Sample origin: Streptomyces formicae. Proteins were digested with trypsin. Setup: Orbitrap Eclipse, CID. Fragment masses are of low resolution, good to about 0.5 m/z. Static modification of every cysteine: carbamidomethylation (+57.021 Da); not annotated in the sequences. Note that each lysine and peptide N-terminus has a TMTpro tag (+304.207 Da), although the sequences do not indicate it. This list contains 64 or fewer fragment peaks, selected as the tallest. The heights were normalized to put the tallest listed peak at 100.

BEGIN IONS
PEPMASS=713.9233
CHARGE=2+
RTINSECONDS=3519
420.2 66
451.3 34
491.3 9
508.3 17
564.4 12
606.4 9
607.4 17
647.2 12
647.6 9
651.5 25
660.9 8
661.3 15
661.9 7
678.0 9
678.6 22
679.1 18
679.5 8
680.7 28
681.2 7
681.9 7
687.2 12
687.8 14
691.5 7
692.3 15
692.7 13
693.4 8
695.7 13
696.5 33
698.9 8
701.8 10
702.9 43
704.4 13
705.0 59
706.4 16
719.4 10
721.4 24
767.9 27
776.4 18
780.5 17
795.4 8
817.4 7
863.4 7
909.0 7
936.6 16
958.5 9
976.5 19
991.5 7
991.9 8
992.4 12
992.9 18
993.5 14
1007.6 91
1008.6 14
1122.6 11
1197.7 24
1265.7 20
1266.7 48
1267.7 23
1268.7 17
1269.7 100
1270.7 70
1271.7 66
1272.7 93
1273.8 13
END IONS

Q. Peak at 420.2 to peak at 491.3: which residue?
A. Taking the difference yields 71.1, in agreement with alanine (A), residue mass 71.0.

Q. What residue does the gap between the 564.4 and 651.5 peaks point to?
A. gap=87.1; residue=serine (S); residue mass=87.0

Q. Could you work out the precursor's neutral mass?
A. Applying (m/z − 1.00728) × 2 yields 1425.832 Da.

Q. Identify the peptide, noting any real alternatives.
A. DAGVESLK
Confidence in the match: very strong

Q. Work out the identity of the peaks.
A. 451.3: y1; 564.4: y2; 651.5: y3; 780.5: y4; 936.6: y6; 1007.6: y7; 420.2: b1; 491.3: b2; 647.2: b4; 776.4: b5; 863.4: b6; 976.5: b7; 958.5: b7-H2O; 705.0: p-H2O++; 1008.6: y7 13C

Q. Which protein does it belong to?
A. ABC-type dipeptide transport system, periplasmic component (KY5_2634, A0A291Q7R3), residues 377 to 384.

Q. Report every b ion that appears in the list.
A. b1, b2, b4, b5, b6 and b7.

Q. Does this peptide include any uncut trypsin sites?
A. No.

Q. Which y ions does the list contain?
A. y1, y2, y3, y4, y6 and y7.